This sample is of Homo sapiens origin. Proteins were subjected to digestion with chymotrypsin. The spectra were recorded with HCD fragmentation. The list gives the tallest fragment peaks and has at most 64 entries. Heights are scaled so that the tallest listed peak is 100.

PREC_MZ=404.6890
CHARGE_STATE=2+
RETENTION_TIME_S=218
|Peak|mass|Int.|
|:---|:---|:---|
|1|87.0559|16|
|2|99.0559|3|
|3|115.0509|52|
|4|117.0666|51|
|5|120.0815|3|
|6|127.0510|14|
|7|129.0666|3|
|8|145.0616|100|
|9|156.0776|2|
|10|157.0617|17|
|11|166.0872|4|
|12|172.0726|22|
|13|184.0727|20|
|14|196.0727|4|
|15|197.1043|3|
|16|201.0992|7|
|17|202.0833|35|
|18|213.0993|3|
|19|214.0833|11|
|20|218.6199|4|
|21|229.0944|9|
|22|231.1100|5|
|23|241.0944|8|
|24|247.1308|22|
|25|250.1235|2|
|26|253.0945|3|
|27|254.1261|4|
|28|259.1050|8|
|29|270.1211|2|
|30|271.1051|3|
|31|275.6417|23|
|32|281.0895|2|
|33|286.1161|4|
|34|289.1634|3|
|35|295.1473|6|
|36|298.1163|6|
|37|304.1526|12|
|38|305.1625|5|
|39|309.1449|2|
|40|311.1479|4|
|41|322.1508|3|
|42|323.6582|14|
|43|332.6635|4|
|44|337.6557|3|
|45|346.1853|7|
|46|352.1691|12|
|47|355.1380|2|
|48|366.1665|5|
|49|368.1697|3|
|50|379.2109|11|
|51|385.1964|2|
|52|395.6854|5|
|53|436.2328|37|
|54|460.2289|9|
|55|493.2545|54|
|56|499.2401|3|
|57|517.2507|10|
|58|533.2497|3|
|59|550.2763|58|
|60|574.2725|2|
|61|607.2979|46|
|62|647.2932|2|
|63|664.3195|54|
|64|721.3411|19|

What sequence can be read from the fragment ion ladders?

From precursor m/z 404.6890 and charge 2+, the neutral mass comes to 807.363 Da.

y-ion ladder, read starting at the C-terminus, from H2O plus a proton (19.018):
y1 166.0872: +147.0694 = F
y3 379.2109: +213.1237 = possibly G + R, or N + V
y4 436.2328: +57.0219 = G
y5 493.2545: +57.0217 = G
y6 550.2763: +57.0218 = G
y7 607.2979: +57.0216 = G
y8 664.3195: +57.0216 = G
y9 721.3411: +57.0216 = G
Last y ion to whole peptide (MH+): 87.03 = S

b ions read from the N-terminal end; the starting point is a proton (1.007):
b2 145.0616: +144.0543 = possibly G + S
b3 202.0833: +57.0217 = G
b4 259.1050: +57.0217 = G

Combined: SGGGGGG[213.1237 Da]F. These steps give only the mass of each gap.

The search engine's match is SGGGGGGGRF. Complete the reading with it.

Gap 213.1237 -> GR (213.123)
The peptide's calculated mass is 807.362 Da.

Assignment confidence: 0.99
Fragment assignments: 166.09 y(1); 379.21 y(3); 436.23 y(4); 493.25 y(5); 247.13 y(5)^2; 550.28 y(6); 275.64 y(6)^2; 607.30 y(7); 304.15 y(7)^2; 664.32 y(8); 332.66 y(8)^2; 721.34 y(9); 145.06 b(2); 202.08 b(3); 259.11 b(4); 322.15 b(9)^2; 305.16 y(2)-NH3; 533.25 y(6)-NH3; 647.29 y(8)-NH3; 127.05 b(2)-H2O; 184.07 b(3)-H2O; 241.09 b(4)-H2O; 298.12 b(5)-H2O; 355.14 b(6)-H2O; 117.07 a(2); 231.11 a(4); 395.69 precursor-H2O^2; 87.06 internal-GG-CO; 115.05 internal-GG; 172.07 internal-GGG; 229.09 internal-GGGG; 120.08 immonium F